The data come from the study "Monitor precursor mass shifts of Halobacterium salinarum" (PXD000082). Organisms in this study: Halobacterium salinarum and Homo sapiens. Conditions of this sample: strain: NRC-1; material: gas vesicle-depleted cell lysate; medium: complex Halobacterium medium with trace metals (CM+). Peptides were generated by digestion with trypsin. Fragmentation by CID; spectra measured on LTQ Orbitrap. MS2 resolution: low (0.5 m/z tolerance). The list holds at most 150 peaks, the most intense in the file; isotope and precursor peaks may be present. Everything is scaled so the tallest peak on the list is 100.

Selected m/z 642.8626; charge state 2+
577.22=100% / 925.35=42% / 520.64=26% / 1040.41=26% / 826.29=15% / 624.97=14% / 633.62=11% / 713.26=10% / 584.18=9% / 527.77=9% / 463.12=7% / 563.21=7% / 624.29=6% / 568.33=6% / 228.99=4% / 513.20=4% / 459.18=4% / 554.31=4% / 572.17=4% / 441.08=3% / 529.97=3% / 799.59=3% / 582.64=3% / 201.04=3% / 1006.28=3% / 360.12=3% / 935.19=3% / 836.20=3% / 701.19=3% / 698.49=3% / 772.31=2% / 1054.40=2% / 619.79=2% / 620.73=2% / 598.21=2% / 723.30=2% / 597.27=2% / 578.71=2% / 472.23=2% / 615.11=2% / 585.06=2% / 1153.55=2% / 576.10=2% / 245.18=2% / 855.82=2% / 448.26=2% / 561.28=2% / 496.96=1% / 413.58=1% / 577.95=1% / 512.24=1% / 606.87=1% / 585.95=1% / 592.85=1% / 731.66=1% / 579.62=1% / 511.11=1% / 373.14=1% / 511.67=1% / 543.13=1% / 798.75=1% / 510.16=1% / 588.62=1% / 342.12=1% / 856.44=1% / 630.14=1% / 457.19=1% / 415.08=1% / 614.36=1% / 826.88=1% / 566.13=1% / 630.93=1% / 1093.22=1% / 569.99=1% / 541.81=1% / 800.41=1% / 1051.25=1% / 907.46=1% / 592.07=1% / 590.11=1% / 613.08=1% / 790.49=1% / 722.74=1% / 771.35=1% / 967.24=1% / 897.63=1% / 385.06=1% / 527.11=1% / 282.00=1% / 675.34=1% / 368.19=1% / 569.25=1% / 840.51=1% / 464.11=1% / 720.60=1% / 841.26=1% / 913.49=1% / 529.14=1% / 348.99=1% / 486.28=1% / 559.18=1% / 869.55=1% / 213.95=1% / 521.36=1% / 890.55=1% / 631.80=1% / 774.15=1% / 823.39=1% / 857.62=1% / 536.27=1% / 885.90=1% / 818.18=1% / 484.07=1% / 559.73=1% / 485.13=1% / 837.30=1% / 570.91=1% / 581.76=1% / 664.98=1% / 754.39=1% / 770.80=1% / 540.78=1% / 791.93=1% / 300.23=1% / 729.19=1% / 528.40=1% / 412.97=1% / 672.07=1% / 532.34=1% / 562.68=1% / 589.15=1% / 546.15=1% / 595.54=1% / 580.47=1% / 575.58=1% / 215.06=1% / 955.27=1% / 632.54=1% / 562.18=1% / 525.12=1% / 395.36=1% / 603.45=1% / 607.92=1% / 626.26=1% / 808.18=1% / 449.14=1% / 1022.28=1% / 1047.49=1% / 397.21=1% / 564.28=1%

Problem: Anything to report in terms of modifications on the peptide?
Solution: The answer is no.

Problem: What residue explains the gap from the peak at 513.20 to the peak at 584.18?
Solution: Gap 70.98: alanine (A), residue mass 71.04.

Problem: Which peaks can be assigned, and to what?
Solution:
  360.12 y3
  459.18 y4
  572.17 y5
  701.19 y6
  772.31 y7
  513.20 b4
  584.18 b5
  713.26 b6
  826.29 b7
  925.35 b8
  463.12 b8 2+
  1040.41 b9
  520.64 b9 2+
  577.22 b10 2+
  441.08 y4-H2O
  554.31 y5-H2O
  633.62 parent-H2O 2+
  585.06 b5 iso1

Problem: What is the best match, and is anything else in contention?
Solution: RQEVAELVDLL (confidence 99%)

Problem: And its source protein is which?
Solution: Large ribosomal subunit protein uL10 (rpl10, P13553, Halobacterium salinarum), residues 17 to 27.

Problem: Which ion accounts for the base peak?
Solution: Peak m/z 577.22 -> b10 2+: the first 10 residues (RQEVAELVDL), charge 2+.